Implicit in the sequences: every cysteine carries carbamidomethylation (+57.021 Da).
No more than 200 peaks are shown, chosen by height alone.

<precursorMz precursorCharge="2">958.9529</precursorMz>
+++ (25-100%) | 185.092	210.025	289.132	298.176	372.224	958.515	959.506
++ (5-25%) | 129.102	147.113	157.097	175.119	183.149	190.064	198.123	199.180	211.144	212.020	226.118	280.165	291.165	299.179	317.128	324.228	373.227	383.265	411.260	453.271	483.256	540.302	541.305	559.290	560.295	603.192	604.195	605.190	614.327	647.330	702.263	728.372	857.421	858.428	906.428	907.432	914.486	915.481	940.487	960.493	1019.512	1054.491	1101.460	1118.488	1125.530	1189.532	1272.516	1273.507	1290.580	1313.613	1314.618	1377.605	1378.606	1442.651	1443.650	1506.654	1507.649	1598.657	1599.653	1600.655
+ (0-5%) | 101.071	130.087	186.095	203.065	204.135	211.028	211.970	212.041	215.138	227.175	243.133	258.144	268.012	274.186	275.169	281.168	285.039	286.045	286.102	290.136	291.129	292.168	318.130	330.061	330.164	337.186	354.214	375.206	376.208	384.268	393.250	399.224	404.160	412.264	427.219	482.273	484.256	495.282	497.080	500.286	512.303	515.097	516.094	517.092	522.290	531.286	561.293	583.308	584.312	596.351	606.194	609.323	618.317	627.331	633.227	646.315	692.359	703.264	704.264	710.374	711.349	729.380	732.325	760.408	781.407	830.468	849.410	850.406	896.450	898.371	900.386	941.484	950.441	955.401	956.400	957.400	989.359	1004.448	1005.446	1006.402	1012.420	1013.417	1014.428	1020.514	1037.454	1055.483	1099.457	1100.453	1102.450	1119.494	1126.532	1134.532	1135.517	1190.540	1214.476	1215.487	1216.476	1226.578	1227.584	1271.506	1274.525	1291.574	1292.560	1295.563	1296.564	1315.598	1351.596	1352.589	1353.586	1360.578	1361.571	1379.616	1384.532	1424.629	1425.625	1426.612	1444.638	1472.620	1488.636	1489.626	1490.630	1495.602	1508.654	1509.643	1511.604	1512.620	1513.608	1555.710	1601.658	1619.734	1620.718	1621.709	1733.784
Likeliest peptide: SPLIESTANM(ox)ENNQPQK
ID confidence: very strong
Lower-ranked matches: none in contention
Formula: C78H129N23O31S; Precursor mass error: -1.7 ppm; Intensity explained: 48%; Bond coverage: 13 of 16; Protein's organism: Mus musculus; Order not fixed by the main ion series: S1-P2, T7-A8, M10-E11
Fragment ions: {"101.071": "imm. Q", "129.102": "y1-H2O", "130.087": "y1-NH3", "147.113": "y1", "157.097": "a2", "183.149": "PL-CO internal", "185.092": "b2", "186.095": "b2 13C", "198.123": "QP-CO internal", "199.180": "LI-CO internal", "211.144": "PL internal", "215.138": "IE-CO internal", "226.118": "QP internal", "227.175": "LI internal", "243.133": "IE internal", "258.144": "y2-NH3", "275.169": "y2", "280.165": "b3-H2O", "281.168": "b3-H2O 13C", "298.176": "b3", "299.179": "b3 13C", "318.130": "EST internal", "324.228": "PLI internal", "330.164": "IES internal", "354.214": "y3-H2O", "372.224": "y3", "373.227": "y3 13C", "383.265": "a4", "384.268": "a4 13C", "393.250": "b4-H2O", "411.260": "b4", "412.264": "b4 13C", "453.271": "PLIE internal", "482.273": "y4-H2O", "483.256": "y4-NH3", "484.256": "y4-NH3 13C", "500.286": "y4", "522.290": "b5-H2O", "540.302": "b5", "541.305": "b5 13C", "609.323": "b6-H2O", "614.327": "y5", "627.331": "b6", "710.374": "b7-H2O", "711.349": "y6-NH3", "781.407": "b8-H2O", "906.428": "y16-H2O^2+", "950.441": "precursor-NH3^2+", "1004.448": "y8", "1005.446": "y8 13C", "1054.491": "y9-CH4SO", "1101.460": "y9-NH3", "1118.488": "y9", "1119.494": "y9 13C", "1125.530": "y10-CH4SO", "1126.532": "y10-CH4SO 13C", "1189.532": "b11", "1190.540": "b11 13C", "1226.578": "y11-CH4SO", "1227.584": "y11-CH4SO 13C", "1290.580": "y11", "1291.574": "y11 13C", "1313.613": "y12-CH4SO", "1314.618": "y12-CH4SO 13C", "1360.578": "y12-NH3", "1361.571": "y12-NH3 13C", "1377.605": "y12", "1378.606": "y12 13C", "1379.616": "y12 13C2", "1442.651": "y13-CH4SO", "1443.650": "y13-CH4SO 13C", "1488.636": "y13-H2O", "1489.626": "y13-NH3", "1490.630": "y13-NH3 13C", "1506.654": "y13", "1507.649": "y13 13C", "1508.654": "y13 13C2", "1619.734": "y14"}

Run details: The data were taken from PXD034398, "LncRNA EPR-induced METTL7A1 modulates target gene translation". Source species: Mus musculus. The digesting enzyme was trypsin. MS/MS acquired on Q Exactive.